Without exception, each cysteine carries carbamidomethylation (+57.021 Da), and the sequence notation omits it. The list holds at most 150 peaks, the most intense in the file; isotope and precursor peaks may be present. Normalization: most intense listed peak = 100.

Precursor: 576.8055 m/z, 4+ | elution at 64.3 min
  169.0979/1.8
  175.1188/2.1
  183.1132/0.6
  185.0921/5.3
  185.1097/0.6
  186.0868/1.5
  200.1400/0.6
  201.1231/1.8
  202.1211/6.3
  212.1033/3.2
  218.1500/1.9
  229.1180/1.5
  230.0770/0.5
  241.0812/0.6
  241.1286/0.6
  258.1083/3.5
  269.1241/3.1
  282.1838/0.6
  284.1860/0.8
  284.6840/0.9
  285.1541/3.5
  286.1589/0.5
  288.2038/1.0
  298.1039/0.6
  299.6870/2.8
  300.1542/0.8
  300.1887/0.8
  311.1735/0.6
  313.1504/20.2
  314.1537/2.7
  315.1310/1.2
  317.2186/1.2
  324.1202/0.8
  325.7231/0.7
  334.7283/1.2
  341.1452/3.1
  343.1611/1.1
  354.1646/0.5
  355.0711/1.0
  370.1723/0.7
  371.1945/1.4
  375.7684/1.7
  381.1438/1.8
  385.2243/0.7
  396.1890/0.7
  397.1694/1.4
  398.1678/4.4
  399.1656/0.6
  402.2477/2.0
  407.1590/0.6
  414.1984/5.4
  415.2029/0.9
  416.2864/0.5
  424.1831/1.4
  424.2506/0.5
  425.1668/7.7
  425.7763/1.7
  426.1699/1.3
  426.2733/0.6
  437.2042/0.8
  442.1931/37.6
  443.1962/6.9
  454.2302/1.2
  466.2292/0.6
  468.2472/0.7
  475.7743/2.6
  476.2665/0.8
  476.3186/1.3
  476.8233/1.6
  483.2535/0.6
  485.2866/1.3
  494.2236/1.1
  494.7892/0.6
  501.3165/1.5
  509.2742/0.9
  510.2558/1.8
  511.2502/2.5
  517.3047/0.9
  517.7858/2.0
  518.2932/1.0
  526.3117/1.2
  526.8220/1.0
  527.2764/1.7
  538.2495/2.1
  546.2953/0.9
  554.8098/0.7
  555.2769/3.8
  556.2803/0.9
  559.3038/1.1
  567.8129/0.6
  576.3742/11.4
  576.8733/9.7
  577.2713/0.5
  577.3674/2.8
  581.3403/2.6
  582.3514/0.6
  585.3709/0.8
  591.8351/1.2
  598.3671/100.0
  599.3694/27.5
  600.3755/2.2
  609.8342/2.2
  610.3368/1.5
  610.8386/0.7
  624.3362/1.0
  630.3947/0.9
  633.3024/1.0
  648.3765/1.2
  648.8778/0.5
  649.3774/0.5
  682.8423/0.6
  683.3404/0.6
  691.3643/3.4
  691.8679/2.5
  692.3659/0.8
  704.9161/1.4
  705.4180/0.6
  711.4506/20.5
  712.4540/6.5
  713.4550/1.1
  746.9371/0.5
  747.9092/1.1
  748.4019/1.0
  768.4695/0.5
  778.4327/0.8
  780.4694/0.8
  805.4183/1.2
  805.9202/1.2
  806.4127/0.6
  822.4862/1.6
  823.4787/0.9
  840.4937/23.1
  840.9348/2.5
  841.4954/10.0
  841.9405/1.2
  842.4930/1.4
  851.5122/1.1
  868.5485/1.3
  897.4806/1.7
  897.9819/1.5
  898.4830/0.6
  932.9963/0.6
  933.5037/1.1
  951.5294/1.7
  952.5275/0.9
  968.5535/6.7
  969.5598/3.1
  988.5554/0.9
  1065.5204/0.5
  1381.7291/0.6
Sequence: IDNPAIADIYTEHAHQVVVAK
Probability correct: 90%
Formula: C103H162N28O32 | Calculated monoisotopic mass: 2303.1910 Da | Explained intensity: 8% | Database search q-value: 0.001 | Protein: WD repeat-containing protein 1 (Wdr1, O88342) | Species: Mus musculus | Precursor neutral mass: 2303.193 Da | Order taken from the database: I1-D2, H15-V17, A20-K21
Peak identities:
691.3643	y12^2
511.2502	b5
840.9348	y15^2
691.8679	y12^2+i
609.8342	y11^2
218.1500	y2
201.1231	a2
897.4806	y16^2
610.3368	y11^2+i
897.9819	y16^2+i
229.1180	b2
317.2186	y3
805.4183	y14^2
805.9202	y14^2+i
933.5037	y17^2+i
747.9092	y13^2
559.3038	y10^2
343.1611	b3
494.2236	b5-NH3
851.5122	y8
624.3362	b6
780.4694	y7
692.3659	y12^2+2i
610.8386	y11^2+2i
494.7892	y9^2
932.9963	y17^2
483.2535	a5
200.1400	y2-H2O
1381.7291	y12
898.4830	y16^2+2i
416.2864	y4

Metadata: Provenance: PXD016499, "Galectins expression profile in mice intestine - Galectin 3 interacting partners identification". In terms of species, the sample is from Mus musculus. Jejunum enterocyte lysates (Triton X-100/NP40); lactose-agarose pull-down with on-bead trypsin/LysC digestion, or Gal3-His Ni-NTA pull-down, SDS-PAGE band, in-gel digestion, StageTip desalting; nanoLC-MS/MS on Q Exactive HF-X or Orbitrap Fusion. Experimental condition: strain: C57BL/6; material: jejunum enterocytes. The digesting enzyme was trypsin. For these spectra the fragmentation method was HCD.